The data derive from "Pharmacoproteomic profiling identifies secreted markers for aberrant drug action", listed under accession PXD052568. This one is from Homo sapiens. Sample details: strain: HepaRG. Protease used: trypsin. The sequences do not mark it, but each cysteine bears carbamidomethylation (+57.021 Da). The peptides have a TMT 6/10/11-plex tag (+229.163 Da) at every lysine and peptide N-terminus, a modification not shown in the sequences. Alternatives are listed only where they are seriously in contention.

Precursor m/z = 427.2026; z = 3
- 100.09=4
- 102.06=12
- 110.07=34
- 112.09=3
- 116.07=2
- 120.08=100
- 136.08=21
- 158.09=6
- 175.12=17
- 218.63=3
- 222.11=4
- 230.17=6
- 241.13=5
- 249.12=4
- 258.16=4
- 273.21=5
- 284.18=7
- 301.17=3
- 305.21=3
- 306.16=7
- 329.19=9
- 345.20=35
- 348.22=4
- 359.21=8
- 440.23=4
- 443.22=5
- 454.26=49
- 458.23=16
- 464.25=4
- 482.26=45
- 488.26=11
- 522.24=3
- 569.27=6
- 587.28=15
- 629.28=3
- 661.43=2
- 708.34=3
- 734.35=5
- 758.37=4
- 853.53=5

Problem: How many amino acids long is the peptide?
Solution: 8 residues in total.

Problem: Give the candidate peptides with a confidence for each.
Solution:
- EEYGEHMR, secure

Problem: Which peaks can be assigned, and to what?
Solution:
- 175.12: y1
- 306.16: y2
- 443.22: y3
- 222.11: y3++
- 629.28: y5
- 359.21: b1
- 488.26: b2
- 708.34: b4
- 158.09: y1-NH3
- 102.06: immonium E
- 110.07: immonium H
- 112.09: immonium R-NH3
- 136.08: immonium Y
- 230.17: intact tag

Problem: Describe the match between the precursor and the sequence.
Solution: We calculate m/z 427.2028, so the error is -0.5 ppm.

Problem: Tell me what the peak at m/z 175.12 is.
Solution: The ion at m/z 175.12 is y1, corresponding to the last residue (R), charge 1+.

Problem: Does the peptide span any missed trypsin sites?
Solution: Zero missed sites.